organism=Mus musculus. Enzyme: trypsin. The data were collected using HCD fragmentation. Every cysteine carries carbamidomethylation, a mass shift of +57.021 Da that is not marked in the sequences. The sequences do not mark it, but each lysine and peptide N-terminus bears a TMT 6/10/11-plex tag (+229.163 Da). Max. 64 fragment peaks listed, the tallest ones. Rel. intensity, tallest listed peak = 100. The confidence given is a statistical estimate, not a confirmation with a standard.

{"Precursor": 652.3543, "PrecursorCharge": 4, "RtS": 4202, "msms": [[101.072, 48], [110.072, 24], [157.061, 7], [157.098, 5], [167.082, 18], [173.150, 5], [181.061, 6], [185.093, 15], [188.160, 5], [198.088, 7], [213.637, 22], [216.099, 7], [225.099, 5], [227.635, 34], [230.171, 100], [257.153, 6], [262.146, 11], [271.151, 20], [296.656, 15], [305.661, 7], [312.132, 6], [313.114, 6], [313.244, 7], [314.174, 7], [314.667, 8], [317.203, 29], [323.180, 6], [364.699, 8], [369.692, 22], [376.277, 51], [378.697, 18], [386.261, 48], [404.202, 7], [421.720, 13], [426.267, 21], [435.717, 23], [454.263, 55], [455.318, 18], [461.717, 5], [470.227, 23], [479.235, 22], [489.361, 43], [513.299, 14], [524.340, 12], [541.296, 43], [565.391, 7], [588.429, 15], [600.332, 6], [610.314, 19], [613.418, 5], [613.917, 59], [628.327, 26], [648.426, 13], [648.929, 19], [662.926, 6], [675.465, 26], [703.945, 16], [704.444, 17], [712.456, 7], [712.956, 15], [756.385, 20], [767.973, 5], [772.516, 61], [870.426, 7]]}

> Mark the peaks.
376.277 (y1) | 489.361 (y2) | 588.429 (y3) | 675.465 (y4) | 772.516 (y5) | 565.391 (y6^2) | 613.917 (y7^2) | 317.203 (b1) | 454.263 (b2) | 227.635 (b2^2) | 541.296 (b3) | 271.151 (b3^2) | 628.327 (b4) | 314.667 (b4^2) | 756.385 (b5) | 378.697 (b5^2) | 870.426 (b6) | 435.717 (b6^2) | 479.235 (b7^2) | 648.426 (y8-98^2) | 712.456 (y9-98^2) | 262.146 (b3-18^2) | 610.314 (b4-18) | 305.661 (b4-18^2) | 369.692 (b5-18^2) | 470.227 (b7-18^2) | 426.267 (a2) | 513.299 (a3) | 600.332 (a4) | 157.098 (PS-28 internal) | 167.082 (PS-18 internal) | 185.093 (PS internal) | 198.088 (SQ-18 internal) | 216.099 (SQ internal) | 225.099 (HS internal) | 312.132 (HSS internal) | 455.318 (PK internal) | 101.072 (immonium Q) | 110.072 (immonium H) | 230.171 (cleaved tag) | 648.929 (y8-98^2+i)

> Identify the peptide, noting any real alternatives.
- SHSSQNSQQS[+79.9663]PKPSVIK - 98%